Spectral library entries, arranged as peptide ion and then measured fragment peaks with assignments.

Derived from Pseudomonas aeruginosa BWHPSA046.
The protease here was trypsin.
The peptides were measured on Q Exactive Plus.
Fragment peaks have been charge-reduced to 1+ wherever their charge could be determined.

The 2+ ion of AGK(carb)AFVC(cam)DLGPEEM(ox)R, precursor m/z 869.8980
127.086 [327]
129.066 [105] [b2]
129.102 [140]
136.076 [135]
144.113 [104]
175.119 [114] [y1]
219.113 [84] [int AF]
255.145 [135]
283.140 [154] [b3-NH3]
300.167 [801] [b3]
326.182 [78]
328.160 [82]
371.205 [243] [b4]
451.197 [104] [y3]
456.224 [102]
473.254 [135]
501.246 [165] [b5-NH3]
518.270 [136] [b5]
572.324 [79]
574.338 [114]
600.314 [138] [b6-NH3]
613.298 [111] [y5-CH4SO]
670.315 [282] [y6-CH4SO]
677.290 [364] [y5]
734.312 [671] [y6]
783.403 [143] [y7-CH4SO]
816.410 [93]
847.395 [244] [y7]
962.437 [227] [y8]
1058.455 [647] [y9-CH4SO]
1122.453 [999] [y9]
1157.528 [391] [y10-CH4SO]
1221.520 [717] [y10]
1304.587 [423] [y11-CH4SO]
1368.592 [280] [y11]
1369.612 [170]
1375.635 [218] [y12-CH4SO]
1439.643 [350] [y12]
1695.791 [372]
1738.860 [302]
Chance of being right: 90%

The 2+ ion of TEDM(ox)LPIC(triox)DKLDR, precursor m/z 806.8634
120.081 [73]
123.331 [39]
129.102 [57]
136.076 [137]
140.605 [72]
151.565 [41]
169.097 [43]
175.119 [343] [y1]
186.088 [43]
203.103 [45] [a2]
219.617 [47]
258.144 [45]
263.070 [150] [int DM(ox)]
273.565 [50]
290.147 [234] [y2]
346.126 [146] [b3]
381.444 [43]
403.231 [171] [y3]
493.160 [185] [b4]
504.250 [50] [y8 2+]
531.325 [217] [y4]
542.244 [78] [b5-CH4SO]
560.280 [66]
578.250 [101] [a5]
588.235 [126] [b5-H2O]
606.239 [73] [b5]
646.355 [88] [y5]
679.320 [58]
719.386 [51]
789.390 [50]
797.349 [212] [y6]
816.353 [56]
843.259 [49]
910.446 [52] [y7]
1007.482 [999] [y8]
Chance of being right: 90%